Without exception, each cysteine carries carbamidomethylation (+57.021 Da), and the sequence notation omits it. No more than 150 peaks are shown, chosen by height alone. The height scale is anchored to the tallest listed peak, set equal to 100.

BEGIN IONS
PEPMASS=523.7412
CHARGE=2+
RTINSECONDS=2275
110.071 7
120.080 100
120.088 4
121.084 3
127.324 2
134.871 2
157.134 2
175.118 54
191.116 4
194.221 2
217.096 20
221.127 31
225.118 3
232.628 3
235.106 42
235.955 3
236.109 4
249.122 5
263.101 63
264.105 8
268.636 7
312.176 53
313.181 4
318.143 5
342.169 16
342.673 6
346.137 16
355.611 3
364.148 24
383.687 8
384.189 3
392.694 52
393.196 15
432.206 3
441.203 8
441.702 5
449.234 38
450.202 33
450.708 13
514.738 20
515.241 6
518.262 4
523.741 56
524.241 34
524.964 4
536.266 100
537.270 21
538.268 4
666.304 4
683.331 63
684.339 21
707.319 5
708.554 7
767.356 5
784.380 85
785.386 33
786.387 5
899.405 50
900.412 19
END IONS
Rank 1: FDTFSHHR, secure
PTMs: none | Formula: C47H63N15O13 | Explained intensity: 93% | Observed mass: 1045.468 Da | Order not shown by the fragments: none
Identified fragments: 110.071 -> immonium H, 120.080 -> immonium F, 121.084 -> immonium F iso1, 175.118 -> y(1), 221.127 -> int(TF-CO), 235.106 -> a(2), 236.109 -> a(2) iso1, 249.122 -> int(TF), 263.101 -> b(2), 264.105 -> b(2) iso1, 268.636 -> y(4)²⁺, 312.176 -> y(2), 313.181 -> y(2) iso1, 342.169 -> y(5)²⁺, 342.673 -> y(5)²⁺ iso1, 346.137 -> b(3)-H2O, 364.148 -> b(3), 383.687 -> y(6)-H2O²⁺, 384.189 -> y(6)-H2O²⁺ iso1, 392.694 -> y(6)²⁺, 393.196 -> y(6)²⁺ iso1, 432.206 -> y(3)-NH3, 441.203 -> y(7)-H2O²⁺, 441.702 -> y(7)-H2O²⁺ iso1, 449.234 -> y(3), 450.202 -> y(7)²⁺, 514.738 -> prec-H2O²⁺, 515.241 -> prec-H2O²⁺ iso1, 523.741 -> prec²⁺, 524.241 -> prec²⁺ iso1, 536.266 -> y(4), 537.270 -> y(4) iso1, 538.268 -> y(4) iso2, 666.304 -> y(5)-NH3, 683.331 -> y(5), 684.339 -> y(5) iso1, 767.356 -> y(6)-NH3, 784.380 -> y(6), 785.386 -> y(6) iso1, 786.387 -> y(6) iso2, 899.405 -> y(7), 900.412 -> y(7) iso1

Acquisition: Species sampled: Homo sapiens. The spectra were recorded with HCD fragmentation.